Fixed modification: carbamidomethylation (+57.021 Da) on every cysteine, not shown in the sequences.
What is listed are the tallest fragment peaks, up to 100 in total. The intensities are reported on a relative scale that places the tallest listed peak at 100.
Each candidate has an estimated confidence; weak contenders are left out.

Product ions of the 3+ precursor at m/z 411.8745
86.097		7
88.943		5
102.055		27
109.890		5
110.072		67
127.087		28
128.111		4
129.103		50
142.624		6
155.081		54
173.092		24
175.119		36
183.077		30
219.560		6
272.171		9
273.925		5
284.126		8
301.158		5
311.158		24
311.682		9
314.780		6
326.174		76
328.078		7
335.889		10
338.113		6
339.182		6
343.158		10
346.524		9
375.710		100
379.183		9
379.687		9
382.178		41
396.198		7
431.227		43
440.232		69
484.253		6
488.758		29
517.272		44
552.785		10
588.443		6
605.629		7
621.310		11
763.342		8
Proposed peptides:
- EAGPEGAHGRPR, probability 99%
Modified residues: none
Molecular formula: C50H80N20O17
Share of listed intensity explained: 71%
Bonds covered: 8 of 11
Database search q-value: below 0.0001
Taxon: Mus musculus
Neutral mass: 1232.602 Da
Order not shown by the fragments: G6-A7, H8-R10
Assignments: y1+ 175.12 | y2+ 272.17 | y5++ 311.68 | y7++ 375.71 | y8++ 440.23 | y9++ 488.76 | y9+++ 326.17 | y10++ 517.27 | y11++ 552.79 | y8-H2O++ 431.23 | b2-H2O+ 183.08 | a1+ 102.06 | a2+ 173.09 | int(GP-CO) 127.09 | int(GP) 155.08 | int(GPE) 284.13 | H immonium 110.07

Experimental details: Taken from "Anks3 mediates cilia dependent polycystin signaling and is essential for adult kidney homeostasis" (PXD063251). The sample material stems from Mus musculus. Protein digestion was performed with trypsin. For these measurements the instrument was Q Exactive Plus.